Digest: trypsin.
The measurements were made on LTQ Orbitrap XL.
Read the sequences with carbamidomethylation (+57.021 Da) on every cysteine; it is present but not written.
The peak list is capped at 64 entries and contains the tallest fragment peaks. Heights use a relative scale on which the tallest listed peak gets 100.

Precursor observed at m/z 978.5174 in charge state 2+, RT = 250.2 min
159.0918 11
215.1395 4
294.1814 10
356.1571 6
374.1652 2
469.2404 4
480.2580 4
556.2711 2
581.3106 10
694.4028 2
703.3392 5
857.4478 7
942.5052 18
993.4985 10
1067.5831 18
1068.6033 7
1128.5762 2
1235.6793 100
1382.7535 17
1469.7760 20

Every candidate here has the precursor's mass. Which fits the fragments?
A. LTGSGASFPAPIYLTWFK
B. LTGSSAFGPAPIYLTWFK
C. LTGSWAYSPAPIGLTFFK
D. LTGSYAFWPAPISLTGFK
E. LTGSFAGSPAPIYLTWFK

A fits best.

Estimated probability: 0.99
Peaks accounted for: y2 = 294.1814, y3 = 480.2580, y4 = 581.3106, y5 = 694.4028, y6 = 857.4478, y8 = 1067.5831, y10 = 1235.6793, y11 = 1382.7535, y12 = 1469.7760, b2 = 215.1395, b6-H2O = 469.2404, b7-H2O = 556.2711, b8-H2O = 703.3392, imm W = 159.0918